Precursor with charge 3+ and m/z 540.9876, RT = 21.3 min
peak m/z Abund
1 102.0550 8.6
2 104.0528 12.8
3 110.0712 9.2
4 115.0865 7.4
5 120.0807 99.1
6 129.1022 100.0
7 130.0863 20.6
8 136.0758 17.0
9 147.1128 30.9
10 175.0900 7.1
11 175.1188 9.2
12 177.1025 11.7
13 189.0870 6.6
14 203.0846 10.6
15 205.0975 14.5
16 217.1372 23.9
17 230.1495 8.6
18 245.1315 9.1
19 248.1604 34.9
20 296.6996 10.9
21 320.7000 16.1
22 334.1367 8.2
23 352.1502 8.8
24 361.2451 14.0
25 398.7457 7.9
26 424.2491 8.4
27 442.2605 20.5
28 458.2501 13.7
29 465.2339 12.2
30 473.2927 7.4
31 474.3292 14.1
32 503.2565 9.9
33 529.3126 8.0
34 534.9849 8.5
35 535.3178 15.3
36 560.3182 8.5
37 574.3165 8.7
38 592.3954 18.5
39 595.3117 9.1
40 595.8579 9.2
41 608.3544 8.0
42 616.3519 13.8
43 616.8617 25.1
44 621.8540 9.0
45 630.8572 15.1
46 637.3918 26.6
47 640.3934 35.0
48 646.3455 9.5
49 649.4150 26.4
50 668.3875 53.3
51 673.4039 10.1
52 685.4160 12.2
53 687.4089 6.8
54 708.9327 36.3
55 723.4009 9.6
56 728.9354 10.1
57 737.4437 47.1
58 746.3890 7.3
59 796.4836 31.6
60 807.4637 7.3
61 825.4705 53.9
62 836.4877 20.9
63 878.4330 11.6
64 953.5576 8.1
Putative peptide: FGPRPIKSTYLITK - near certain
PTMs: none
Mass error: +0.7 ppm
Matched intensity: 70%
Cleavages seen: 11 of 13
Source protein: Pyruvate flavodoxin/ferredoxin oxidoreductase domain protein (Amuc_0799, B2UQ98)
Position in protein: 483-496
Neutral mass: 1619.941 Da
Fragment annotation:
129.1022 y1-H2O
120.0807 imm(F)
825.4705 y7
668.3875 b6
737.4437 y13(2+)
708.9327 y12(2+)
640.3934 a6
248.1604 y2
796.4836 b7
147.1128 y1
637.3918 y5
130.0863 y1-NH3
442.2605 b8(2+)
592.3954 internal-PRPIK
136.0758 imm(Y)
535.3178 precursor-H2O(3+) 13C
630.8572 b11(2+)
205.0975 b2
474.3292 y4
361.2451 y3
458.2501 b4
465.2339 internal-STYL
177.1025 a2
728.9354 y13-NH3(2+)
621.8540 b11-H2O(2+)
352.1502 internal-STY
574.3165 b10(2+)
230.1495 y2-H2O
534.9849 precursor-H2O(3+)
334.1367 internal-STY-H2O
953.5576 y8
398.7457 b7(2+)
807.4637 y7-H2O
189.0870 internal-ST

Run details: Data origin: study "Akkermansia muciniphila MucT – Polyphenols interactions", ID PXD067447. Sample organism: Akkermansia muciniphila ATCC BAA-835. Experimental condition: strain: MucT (ATCC BAA-835); material: cells; medium: basal medium; treatment: vehicle control; time: 21 h. Enzyme used for proteolysis: trypsin. The mass spectrometer used was Orbitrap Exploris 480, with HCD as the fragmentation method.